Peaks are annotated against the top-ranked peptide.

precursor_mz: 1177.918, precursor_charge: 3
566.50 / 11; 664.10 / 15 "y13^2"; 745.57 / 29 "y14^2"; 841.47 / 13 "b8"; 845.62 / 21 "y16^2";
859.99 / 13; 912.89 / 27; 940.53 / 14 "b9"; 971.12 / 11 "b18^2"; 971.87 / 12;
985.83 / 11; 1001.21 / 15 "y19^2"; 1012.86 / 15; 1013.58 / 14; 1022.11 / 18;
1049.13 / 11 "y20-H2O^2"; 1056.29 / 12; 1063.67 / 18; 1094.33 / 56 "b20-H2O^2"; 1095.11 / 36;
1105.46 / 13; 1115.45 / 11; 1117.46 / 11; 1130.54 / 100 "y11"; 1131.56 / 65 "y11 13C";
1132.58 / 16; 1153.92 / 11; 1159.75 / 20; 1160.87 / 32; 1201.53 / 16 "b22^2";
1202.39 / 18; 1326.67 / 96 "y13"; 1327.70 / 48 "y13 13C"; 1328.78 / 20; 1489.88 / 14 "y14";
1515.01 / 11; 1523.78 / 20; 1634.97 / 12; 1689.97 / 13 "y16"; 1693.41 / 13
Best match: M[+15.9949]LIPTVGIVDSNC[+57.0215]NPTLVTYPVPGNDDSLDAVK as its M+1 isotope
Estimated confidence: doubtful
Not ruled out: M[+15.9949]LIPTVGIVDSNC[+57.0215]N[+0.9840]PTLVTYPVPGNDDSLDAVK - doubtful; M[+15.9949]LIPTVGIVDSN[+0.9840]C[+57.0215]NPTLVTYPVPGNDDSLDAVK - doubtful
Measured neutral mass: 3530.732 Da (M+1 peak)

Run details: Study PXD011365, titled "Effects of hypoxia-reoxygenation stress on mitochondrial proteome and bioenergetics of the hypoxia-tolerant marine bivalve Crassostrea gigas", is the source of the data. The sample material stems from Magallana gigas. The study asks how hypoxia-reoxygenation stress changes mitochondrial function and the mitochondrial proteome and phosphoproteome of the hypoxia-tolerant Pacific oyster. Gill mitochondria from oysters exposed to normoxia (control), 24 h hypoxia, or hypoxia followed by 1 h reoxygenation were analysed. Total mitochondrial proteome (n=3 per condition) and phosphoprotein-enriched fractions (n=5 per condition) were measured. Sample conditions: material: gill mitochondria; extract: phosphoprotein-enriched mitochondrial proteins. Proteins were digested with trypsin. Low-resolution MS/MS; allow 0.5 m/z on fragment masses.